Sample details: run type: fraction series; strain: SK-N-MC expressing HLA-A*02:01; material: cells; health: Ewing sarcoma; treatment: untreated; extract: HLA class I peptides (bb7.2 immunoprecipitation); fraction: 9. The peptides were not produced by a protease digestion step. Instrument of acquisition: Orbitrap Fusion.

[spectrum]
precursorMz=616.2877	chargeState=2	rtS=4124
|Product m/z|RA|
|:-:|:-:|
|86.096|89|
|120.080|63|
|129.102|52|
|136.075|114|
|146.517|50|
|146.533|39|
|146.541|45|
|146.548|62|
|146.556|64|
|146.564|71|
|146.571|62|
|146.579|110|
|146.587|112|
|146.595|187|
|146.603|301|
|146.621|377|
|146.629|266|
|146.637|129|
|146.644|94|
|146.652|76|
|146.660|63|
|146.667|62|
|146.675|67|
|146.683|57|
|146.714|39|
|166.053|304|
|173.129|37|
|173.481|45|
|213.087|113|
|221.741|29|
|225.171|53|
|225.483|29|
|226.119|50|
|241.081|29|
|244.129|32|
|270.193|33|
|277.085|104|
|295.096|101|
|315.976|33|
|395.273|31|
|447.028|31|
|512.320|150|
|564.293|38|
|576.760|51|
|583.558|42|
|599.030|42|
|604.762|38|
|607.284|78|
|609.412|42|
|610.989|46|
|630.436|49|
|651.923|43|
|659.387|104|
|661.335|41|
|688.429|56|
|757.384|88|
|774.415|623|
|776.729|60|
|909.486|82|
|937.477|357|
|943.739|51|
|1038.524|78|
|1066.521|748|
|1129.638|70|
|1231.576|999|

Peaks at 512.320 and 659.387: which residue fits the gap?
The gap is 147.067, which matches phenylalanine (F), residue mass 147.068.

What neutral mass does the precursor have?
Neutral mass = 2 × (m/z − 1.00728) = 1230.561 Da.

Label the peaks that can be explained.
y_1 +M(+15.99) (166.053); y_2 +E (295.096); b_2 +RI (270.193); b_4 +LE (512.320); b_5 +F (659.387); b_6 +D (774.415); b_7 +Y (937.477); b_8 +E (1066.521); y_2-H2O (277.085); b_6-NH3 (757.384); a_7 (909.486); a_8 (1038.524); prec-H2O²⁺ (607.284); immonium L/I (86.096); immonium F (120.080); immonium Y (136.075)

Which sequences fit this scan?
RILEFDYEM(+15.99)
Assignment confidence: 0.99

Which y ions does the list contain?
y1 and y2.

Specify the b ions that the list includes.
b2, b4, b5, b6, b7 and b8.